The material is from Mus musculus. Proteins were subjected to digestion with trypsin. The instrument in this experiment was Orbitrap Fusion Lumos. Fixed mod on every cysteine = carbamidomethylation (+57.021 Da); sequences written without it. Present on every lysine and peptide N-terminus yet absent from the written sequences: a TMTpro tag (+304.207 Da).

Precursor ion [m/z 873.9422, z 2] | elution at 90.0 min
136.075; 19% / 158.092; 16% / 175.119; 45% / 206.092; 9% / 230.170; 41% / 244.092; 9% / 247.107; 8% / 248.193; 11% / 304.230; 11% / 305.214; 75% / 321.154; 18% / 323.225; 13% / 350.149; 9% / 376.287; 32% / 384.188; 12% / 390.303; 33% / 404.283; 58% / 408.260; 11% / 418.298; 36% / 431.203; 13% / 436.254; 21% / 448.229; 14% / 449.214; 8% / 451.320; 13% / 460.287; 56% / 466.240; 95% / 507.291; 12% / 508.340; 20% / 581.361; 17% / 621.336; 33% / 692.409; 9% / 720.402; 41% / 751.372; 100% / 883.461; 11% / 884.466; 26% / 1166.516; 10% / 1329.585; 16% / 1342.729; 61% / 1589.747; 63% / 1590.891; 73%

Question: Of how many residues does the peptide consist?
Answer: Residues: 11.

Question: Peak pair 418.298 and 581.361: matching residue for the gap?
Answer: Delta = 163.063; match: tyrosine (Y) (residue mass 163.063).

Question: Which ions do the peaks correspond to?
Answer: 175.119 is y1 +R | 466.240 is y3 +QY | 751.372 is y6 +GLD | 1166.516 is y9 +WND | 1329.585 is y10 +Y | 418.298 is b1 +I | 581.361 is b2 +Y | 158.092 is y1-NH3 | 321.154 is y2-NH3 | 448.229 is y3-H2O | 449.214 is y3-NH3 | 390.303 is a1 | 136.075 is imm(Y) | 305.214 is tag ion

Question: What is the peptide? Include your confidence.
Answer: IYWNDGLDQYR, 99%

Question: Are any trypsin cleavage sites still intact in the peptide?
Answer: Zero missed sites.

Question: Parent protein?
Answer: Bifunctional 3'-phosphoadenosine 5'-phosphosulfate synthase 1 (Papss1, Q60967), residues 387 to 397.